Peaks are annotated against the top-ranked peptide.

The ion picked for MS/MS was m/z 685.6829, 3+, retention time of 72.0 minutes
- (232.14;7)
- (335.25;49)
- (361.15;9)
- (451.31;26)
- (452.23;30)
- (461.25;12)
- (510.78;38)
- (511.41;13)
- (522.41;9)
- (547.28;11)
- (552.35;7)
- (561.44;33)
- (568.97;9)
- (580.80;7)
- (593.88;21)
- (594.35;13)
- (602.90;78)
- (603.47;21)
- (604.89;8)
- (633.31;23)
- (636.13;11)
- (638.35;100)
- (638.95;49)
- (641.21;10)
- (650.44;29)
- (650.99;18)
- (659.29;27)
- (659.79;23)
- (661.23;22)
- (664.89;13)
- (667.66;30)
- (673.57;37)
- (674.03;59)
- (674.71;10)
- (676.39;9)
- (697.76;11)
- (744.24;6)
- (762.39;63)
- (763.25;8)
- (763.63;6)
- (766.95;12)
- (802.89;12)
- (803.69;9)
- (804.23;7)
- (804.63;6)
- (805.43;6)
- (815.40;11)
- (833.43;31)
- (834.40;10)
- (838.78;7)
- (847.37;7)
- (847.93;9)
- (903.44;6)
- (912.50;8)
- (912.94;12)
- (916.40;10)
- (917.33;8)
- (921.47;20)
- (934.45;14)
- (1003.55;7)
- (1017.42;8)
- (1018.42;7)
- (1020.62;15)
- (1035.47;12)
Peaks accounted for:
232.14	y2 +GR
361.15	y3 +E
547.28	y5 +DA
661.23	y6 +N
762.39	y7 +T
833.43	y8 +A
934.45	y9 +T
1035.47	y10 +T
847.37	y16^2
921.47	b6
1020.62	b7 +V
510.78	b7^2
561.44	b8^2 +T
912.94	b15^2
815.40	y8-H2O
916.40	y9-H2O
1003.55	b7-NH3
552.35	b8-H2O^2
602.90	b9-H2O^2
638.35	b10-H2O^2
763.25	y7+i
834.40	y8+i
Candidate: (tmtpro)-GMDITVVTTATNDAEGR, probability 0.99
Formula: C78[13C]7H144N22[15N]2O32S; Calculated monoisotopic mass: 2054.0275 Da; Explained intensity: 43%; Protein: Large ribosomal subunit protein uL5 (rplE, A0ABY3WDW5)

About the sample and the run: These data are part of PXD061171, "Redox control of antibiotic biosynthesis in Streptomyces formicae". The biological source of the sample is Streptomyces formicae. Experimental condition: material: whole-cell biomass; medium: SFM agar; time: 5 days growth. Protease used: trypsin. How were the spectra acquired? On Orbitrap Eclipse, using CID. MS2 resolution: low (0.5 m/z tolerance).